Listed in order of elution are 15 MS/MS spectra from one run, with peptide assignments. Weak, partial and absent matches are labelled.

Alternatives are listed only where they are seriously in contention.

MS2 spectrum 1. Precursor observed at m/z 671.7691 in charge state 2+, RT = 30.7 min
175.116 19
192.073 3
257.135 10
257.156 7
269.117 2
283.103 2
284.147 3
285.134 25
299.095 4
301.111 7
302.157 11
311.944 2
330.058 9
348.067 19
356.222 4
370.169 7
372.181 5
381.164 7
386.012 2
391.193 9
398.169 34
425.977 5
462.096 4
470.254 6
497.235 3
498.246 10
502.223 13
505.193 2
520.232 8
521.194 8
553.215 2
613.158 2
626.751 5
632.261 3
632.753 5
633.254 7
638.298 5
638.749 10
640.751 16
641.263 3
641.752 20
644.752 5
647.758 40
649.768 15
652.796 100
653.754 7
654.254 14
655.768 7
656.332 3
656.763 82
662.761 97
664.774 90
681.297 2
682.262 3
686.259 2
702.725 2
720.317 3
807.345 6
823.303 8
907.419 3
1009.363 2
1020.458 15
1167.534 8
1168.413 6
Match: no peptide assigned

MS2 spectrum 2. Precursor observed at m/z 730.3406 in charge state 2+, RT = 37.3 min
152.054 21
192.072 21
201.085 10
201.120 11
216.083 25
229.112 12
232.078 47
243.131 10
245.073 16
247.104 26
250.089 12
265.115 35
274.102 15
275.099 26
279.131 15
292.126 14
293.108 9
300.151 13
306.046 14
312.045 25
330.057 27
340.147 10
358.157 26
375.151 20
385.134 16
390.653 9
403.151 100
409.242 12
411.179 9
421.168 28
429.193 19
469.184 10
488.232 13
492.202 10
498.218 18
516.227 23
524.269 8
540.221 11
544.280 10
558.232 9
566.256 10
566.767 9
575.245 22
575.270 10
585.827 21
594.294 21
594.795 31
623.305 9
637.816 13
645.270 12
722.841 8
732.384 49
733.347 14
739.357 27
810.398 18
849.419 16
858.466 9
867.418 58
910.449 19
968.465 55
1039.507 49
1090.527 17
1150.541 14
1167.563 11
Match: EYQATGATNDYVK
How sure: confident, 99%
Also possible: none found
Monoisotopic mass: 1458.6627 Da
Stretches of unproven order: E1-Y2, T8-N9, Y11-K13
Ions assigned: 867.418 -> y8, 968.465 -> y9, 1039.507 -> y10, 265.115 -> a2, 421.168 -> b3, 739.357 -> y6, 275.099 -> b2-H2O, 575.245 -> b5-H2O, 810.398 -> y7, 849.419 -> y8-H2O, 1150.541 -> y11-NH3, 409.242 -> y3, 1167.563 -> y11, 575.270 -> y11-H2O++, 492.202 -> b4, 293.108 -> b2, 524.269 -> y4

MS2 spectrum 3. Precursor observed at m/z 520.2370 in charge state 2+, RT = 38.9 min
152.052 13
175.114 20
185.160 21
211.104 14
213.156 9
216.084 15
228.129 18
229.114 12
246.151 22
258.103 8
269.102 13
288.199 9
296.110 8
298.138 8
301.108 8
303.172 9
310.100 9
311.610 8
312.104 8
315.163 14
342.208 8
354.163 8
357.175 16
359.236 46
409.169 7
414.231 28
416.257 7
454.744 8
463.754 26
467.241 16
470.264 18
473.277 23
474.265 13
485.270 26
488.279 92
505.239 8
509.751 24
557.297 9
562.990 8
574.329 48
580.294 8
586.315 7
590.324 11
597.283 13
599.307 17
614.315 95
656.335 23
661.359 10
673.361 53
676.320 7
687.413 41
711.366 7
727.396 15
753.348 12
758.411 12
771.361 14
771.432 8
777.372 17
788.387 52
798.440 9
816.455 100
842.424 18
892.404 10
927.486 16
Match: FDTSDEGIR
How sure: probable, 85%
Also possible: none found
Monoisotopic mass: 1038.4618 Da
Stretches of unproven order: S4-D5, E6-G7, I8-R9
Ions assigned: 777.372 -> y7, 474.265 -> y4, 892.404 -> y8, 288.199 -> y2, 676.320 -> y6

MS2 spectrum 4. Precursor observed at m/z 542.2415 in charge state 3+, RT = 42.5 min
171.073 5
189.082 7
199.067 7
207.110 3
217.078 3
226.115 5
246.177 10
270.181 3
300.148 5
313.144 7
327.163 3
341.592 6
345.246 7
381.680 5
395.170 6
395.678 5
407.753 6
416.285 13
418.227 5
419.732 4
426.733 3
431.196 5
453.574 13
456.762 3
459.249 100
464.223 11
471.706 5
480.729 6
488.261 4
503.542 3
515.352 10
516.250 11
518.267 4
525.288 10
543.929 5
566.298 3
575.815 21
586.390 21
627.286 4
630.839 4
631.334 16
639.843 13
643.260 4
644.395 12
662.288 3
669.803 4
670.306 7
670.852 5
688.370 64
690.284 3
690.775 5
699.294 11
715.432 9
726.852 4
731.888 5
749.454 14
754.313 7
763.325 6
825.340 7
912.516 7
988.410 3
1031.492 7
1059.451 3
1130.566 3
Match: VQALEEANNDLENK and a calcium ion in place of two protons (+37.947 Da), position not fixed by the fragments
How sure: possible, 40%
Also possible: none found
Ions assigned: 699.294 -> y12++, 754.313 -> y13-H2O++, 763.325 -> y13++, 690.775 -> y12-NH3++, 690.284 -> y12-H2O++

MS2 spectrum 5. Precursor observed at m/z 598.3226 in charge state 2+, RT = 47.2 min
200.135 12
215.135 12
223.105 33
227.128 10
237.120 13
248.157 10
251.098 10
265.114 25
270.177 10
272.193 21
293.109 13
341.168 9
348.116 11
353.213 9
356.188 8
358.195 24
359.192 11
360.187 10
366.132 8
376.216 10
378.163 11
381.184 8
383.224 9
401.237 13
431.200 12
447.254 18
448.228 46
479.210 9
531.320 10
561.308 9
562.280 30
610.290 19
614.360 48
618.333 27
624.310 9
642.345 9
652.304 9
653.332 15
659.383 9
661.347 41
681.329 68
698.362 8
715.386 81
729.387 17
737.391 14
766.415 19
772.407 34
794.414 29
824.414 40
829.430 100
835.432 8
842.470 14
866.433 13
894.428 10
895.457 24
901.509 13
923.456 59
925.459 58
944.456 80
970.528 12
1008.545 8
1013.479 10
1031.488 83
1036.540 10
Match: GVLTYVDAQTK isolated at M+1
How sure: confident, 99%
Also possible: none found
Monoisotopic mass: 1193.6292 Da
Stretches of unproven order: G1-L3, T10-K11
Ions assigned: 1031.488 -> b10-NH3, 925.459 -> y8, 661.347 -> y6, 824.414 -> y7, 562.280 -> y5, 447.254 -> y4, 359.192 -> y3-NH3, 378.163 -> int. YVD, 270.177 -> b3, 248.157 -> y2, 376.216 -> y3, 353.213 -> b4-H2O, 479.210 -> int. TYVD

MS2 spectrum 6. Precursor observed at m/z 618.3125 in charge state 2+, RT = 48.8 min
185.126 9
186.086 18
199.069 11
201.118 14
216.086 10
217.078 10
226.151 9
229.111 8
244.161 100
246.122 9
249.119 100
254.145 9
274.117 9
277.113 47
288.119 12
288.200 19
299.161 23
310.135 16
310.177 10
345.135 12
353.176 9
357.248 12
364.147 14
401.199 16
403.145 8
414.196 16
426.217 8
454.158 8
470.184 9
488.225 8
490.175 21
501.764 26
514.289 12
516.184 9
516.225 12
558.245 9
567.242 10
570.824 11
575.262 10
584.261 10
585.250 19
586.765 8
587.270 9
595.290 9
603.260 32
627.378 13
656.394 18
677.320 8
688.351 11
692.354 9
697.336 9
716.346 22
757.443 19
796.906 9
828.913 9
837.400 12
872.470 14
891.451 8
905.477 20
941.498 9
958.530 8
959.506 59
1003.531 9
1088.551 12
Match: FESN[Deamidated]TGELIPK
How sure: confident, 99%
Also possible: none found
Monoisotopic mass: 1234.6081 Da
Stretches of unproven order: G6-L8, P10-K11
Ions assigned: 244.161 -> y2, 249.119 -> a2, 959.506 -> y9, 277.113 -> b2, 757.443 -> y7, 656.394 -> y6, 401.199 -> int. TGEL, 872.470 -> y8, 364.147 -> b3, 357.248 -> y3, 1088.551 -> y10, 288.119 -> int. TGE, 941.498 -> y9-H2O, 403.145 -> int. N[Deamidated]TGE

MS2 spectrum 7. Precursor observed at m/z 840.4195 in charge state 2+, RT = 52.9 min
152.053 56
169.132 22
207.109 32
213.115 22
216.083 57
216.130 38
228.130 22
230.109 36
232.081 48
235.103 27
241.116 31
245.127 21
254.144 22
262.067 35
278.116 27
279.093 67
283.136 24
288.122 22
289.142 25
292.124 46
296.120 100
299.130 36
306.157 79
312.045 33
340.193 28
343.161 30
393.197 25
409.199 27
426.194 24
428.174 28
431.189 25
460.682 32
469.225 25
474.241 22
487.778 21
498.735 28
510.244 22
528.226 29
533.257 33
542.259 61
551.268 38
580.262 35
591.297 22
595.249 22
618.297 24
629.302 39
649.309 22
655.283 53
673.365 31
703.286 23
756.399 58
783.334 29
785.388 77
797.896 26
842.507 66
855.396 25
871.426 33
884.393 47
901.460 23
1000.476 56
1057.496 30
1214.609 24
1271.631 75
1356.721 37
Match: RN[Deamidated]QAGTGVSQTLGINY
How sure: likely, 70%
Also possible: RNQ[Deamidated]AGTGVSQTLGINY - unlikely, 10%
Ions assigned under the best match: 296.120 -> y2, 785.388 -> b8, 1271.631 -> b13, 279.093 -> y2-NH3, 542.259 -> b11-H2O++, 1000.476 -> b10, 629.302 -> b6, 551.268 -> b11++, 855.396 -> b9-NH3, 393.197 -> b8++, 1214.609 -> b12, 510.244 -> b5-H2O

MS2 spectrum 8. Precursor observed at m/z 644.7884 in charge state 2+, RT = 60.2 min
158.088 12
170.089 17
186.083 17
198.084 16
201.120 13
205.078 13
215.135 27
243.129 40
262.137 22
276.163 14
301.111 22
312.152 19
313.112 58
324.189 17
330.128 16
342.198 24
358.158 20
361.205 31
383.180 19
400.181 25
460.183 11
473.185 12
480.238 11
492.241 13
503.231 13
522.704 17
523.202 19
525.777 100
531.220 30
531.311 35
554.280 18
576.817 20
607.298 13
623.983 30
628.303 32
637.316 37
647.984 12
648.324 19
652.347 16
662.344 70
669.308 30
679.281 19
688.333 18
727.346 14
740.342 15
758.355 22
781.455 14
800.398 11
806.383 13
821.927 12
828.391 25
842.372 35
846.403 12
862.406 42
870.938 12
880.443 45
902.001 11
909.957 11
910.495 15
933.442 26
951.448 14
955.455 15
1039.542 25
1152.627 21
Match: AAAMDAPVDLEDA
How sure: probable, 85%
Also possible: none found
Monoisotopic mass: 1287.5653 Da
Stretches of unproven order: A1-D5, P7-V8, D12-A13
Ions assigned: 842.372 -> b9, 531.220 -> b6, 758.355 -> y7, 955.455 -> b10, 740.342 -> y7-H2O, 727.346 -> b8, 503.231 -> a6, 205.078 -> y2, 460.183 -> b5

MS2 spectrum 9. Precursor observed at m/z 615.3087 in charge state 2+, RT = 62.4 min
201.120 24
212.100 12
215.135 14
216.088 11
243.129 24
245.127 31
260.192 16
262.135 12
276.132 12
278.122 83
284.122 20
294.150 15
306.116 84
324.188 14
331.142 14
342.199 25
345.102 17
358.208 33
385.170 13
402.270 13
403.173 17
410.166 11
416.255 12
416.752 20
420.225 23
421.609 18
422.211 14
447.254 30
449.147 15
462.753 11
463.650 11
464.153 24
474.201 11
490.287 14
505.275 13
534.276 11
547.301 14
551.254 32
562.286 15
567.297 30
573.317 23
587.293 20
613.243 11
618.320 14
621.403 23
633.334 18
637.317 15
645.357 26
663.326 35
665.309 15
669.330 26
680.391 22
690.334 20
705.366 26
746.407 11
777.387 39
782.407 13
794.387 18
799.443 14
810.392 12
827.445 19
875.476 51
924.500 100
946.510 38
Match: AD[Dehydrated]HPFLFC[Carbamidomethyl]IK
How sure: probable, 85%
Also possible: none found
Monoisotopic mass: 1228.6063 Da
Stretches of unproven order: A1-H3, I9-K10
Ions assigned: 924.500 -> y7, 306.116 -> b3, 278.122 -> a3, 663.326 -> b6, 567.297 -> y4, 420.225 -> y3, 680.391 -> y5, 827.445 -> y6, 403.173 -> b4, 260.192 -> y2, 665.309 -> int. PFLFC[Carbamidomethyl], 810.392 -> b7, 462.753 -> y7++, 534.276 -> int. LFC[Carbamidomethyl]I

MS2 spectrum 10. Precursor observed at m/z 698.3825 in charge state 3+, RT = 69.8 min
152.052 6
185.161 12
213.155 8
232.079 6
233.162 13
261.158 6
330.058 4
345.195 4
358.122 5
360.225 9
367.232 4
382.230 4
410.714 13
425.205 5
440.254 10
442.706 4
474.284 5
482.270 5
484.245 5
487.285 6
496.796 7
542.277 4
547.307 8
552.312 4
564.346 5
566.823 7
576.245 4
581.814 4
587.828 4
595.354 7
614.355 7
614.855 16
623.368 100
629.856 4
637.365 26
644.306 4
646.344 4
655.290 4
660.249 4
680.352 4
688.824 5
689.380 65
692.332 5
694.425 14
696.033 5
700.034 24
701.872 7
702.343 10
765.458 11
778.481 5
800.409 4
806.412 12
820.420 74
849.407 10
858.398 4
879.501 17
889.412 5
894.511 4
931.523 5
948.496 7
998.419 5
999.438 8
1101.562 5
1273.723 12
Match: VRPELVANLD[Dehydrated]ALMAAVETAK
How sure: possible, 40%
Also possible: none found
Ions assigned: 820.420 -> y8, 689.380 -> y7, 637.365 -> b12++, 879.501 -> b8, 694.425 -> b6, 410.714 -> y8++, 1273.723 -> b12, 765.458 -> b7, 440.254 -> b8++, 547.307 -> y5, 496.796 -> b9++, 595.354 -> b5, 1101.562 -> y11, 482.270 -> b4, 542.277 -> y11-H2O++, 345.195 -> y7++

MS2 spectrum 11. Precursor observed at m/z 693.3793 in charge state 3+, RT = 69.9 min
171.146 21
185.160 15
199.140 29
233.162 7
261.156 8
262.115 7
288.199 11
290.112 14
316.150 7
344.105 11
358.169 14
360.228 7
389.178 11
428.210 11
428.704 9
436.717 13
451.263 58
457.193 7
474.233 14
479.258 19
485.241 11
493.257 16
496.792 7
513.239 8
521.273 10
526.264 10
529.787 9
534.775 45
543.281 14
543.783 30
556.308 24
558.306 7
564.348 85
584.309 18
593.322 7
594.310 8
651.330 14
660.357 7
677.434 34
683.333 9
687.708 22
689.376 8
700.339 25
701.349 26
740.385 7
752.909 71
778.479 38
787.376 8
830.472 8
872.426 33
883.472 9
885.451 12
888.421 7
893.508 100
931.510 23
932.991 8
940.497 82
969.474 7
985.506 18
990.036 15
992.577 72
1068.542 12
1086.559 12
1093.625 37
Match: VVNDKW[Oxidation]NLTVDTLLYLR
How sure: likely, 75%
Also possible: none found
Ions assigned: 893.508 -> y7, 564.348 -> y4, 940.497 -> y15++, 992.577 -> y8, 752.909 -> y12-H2O++, 451.263 -> y3, 534.775 -> b9-H2O++, 778.479 -> y6, 1093.625 -> y9, 677.434 -> y5, 872.426 -> b7, 543.783 -> b9++, 199.140 -> b2, 701.349 -> b12++, 556.308 -> b5, 687.708 -> precursor-NH3+++, 985.506 -> b8, 584.309 -> b10-H2O++, 493.257 -> b8++, 990.036 -> y16++, 358.169 -> int. NDK, 436.717 -> b7++, 1086.559 -> b9, 1068.542 -> b9-H2O, 428.210 -> b4, 288.199 -> y2, 883.472 -> y14++, 558.306 -> int. KW[Oxidation]NL, 316.150 -> int. TVD, 593.322 -> b10++, 660.357 -> y16+++, 496.792 -> y8++

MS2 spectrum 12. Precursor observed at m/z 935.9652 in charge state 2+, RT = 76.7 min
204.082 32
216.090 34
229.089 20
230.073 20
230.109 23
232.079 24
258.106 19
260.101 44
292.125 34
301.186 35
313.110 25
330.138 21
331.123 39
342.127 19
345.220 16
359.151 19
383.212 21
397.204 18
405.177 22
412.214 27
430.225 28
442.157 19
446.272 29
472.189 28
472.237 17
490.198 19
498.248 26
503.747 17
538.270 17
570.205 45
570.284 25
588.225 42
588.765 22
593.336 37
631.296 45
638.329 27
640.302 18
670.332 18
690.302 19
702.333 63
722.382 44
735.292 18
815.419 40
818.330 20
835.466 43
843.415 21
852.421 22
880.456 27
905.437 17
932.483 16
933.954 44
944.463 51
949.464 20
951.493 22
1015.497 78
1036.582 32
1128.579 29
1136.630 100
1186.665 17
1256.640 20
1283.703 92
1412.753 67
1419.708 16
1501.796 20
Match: NN[Deamidated]TQEFTVTLEFTVAR
How sure: possible, 50%
Also possible: N[Deamidated]NTQEFTVTLEFTVAR - possible, 50%
Ions assigned under the best match: 1136.630 -> y10, 1283.703 -> y11, 1412.753 -> y12, 570.205 -> b5-H2O, 722.382 -> y6, 835.466 -> y7, 588.225 -> b5, 331.123 -> b3, 593.336 -> y5, 446.272 -> y4, 313.110 -> b3-H2O, 405.177 -> int. QEF, 818.330 -> b7-H2O, 230.073 -> b2, 442.157 -> b4-NH3, 735.292 -> b6, 345.220 -> y3

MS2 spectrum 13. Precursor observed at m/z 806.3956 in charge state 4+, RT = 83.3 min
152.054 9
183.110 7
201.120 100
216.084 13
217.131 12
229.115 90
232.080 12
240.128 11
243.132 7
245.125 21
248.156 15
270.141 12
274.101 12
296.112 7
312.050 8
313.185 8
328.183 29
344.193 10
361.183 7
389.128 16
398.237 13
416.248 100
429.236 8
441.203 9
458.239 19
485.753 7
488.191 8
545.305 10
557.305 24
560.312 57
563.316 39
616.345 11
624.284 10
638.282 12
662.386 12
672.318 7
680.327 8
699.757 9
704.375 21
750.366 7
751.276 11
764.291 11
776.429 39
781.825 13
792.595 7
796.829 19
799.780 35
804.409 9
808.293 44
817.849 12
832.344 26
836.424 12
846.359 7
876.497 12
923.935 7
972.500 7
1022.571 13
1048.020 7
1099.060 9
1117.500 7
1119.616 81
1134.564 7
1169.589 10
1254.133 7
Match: DLVTGDDPAAATGDIVNGAAGALPFVNVFPATK + a calcium ion in place of two protons (+37.947 Da) (site open)
How sure: possible, 40%
Also possible: none found
Ions assigned: 416.248 -> y4, 201.120 -> a2, 229.115 -> b2, 1119.616 -> y10, 560.312 -> y10++, 563.316 -> y5, 776.429 -> y7, 328.183 -> b3, 557.305 -> int. PFVNV, 704.375 -> int. PFVNVF, 458.239 -> int. PFVN, 389.128 -> int. TGDD, 248.156 -> y2, 1022.571 -> y9, 398.237 -> y4-H2O, 274.101 -> int. TGD, 662.386 -> y6, 344.193 -> int. PFV, 545.305 -> y5-H2O, 1099.060 -> y22++, 429.236 -> b4, 312.050 -> int. TGD[Cation:Ca], 313.185 -> int. VNV, 1254.133 -> y26++, 1134.564 -> y23++, 361.183 -> int. FVN

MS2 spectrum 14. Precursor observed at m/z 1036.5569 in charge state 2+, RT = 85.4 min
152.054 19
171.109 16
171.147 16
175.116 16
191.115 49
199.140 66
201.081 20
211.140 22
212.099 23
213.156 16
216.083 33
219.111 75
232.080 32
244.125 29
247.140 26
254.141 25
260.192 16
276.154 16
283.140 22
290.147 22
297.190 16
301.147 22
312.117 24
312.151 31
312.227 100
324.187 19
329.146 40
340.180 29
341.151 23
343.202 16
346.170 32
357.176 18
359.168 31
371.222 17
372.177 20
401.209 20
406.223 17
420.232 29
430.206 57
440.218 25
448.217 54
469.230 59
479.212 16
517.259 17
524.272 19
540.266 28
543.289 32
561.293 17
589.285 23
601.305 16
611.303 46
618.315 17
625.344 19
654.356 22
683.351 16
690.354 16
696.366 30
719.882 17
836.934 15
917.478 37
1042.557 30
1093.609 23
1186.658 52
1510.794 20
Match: AFAGTIENLIRPLEEAALGS
How sure: probable, 85%
Also possible: none found
Monoisotopic mass: 2071.0950 Da
Stretches of unproven order: A1-F2, G4-T5, N8-L9, P12-A17, L18-S20
Ions assigned: 219.111 -> b2, 469.230 -> int. PLEE, 430.206 -> b5-H2O, 448.217 -> b5, 1186.658 -> b11, 191.115 -> a2, 611.303 -> int. PLEEAA, 917.478 -> b9, 543.289 -> b6-H2O, 1042.557 -> y10, 540.266 -> int. PLEEA, 290.147 -> b3, 372.177 -> int. LEE, 357.176 -> int. IEN, 561.293 -> b6, 276.154 -> y3, 690.354 -> b7

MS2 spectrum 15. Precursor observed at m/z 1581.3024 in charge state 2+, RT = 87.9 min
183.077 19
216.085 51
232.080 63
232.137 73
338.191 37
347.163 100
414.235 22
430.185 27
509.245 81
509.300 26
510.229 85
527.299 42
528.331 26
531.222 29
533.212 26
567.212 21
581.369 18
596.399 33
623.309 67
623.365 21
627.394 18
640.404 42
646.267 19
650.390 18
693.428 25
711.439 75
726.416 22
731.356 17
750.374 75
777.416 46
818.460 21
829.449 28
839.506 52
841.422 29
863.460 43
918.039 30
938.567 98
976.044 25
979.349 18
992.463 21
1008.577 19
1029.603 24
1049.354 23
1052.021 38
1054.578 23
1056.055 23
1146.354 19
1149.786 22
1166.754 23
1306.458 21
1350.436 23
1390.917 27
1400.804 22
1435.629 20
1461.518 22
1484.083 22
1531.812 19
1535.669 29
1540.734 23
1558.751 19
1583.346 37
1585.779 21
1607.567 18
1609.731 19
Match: AQITLLAQVQNGNMAGGITGTEELQIYN[Deamidated]GR
How sure: probable, 85%
Also possible: none found
Monoisotopic mass: 3160.5823 Da
Stretches of unproven order: A1-T4, Q10-Q25, G29-R30
Ions assigned: 347.163 -> y3, 938.567 -> b9, 510.229 -> y4, 711.439 -> b7, 232.137 -> y2, 623.309 -> y5, 839.506 -> b8, 640.404 -> b6, 509.300 -> b5-H2O, 693.428 -> b7-H2O, 414.235 -> b4, 623.365 -> b6-NH3, 183.077 -> b2-NH3

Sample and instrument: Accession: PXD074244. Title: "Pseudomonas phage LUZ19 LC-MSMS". In terms of species, the sample is from Pseudomonas phage LUZ19. The protein sample was treated with trypsin for digestion. MS/MS acquired on impact II.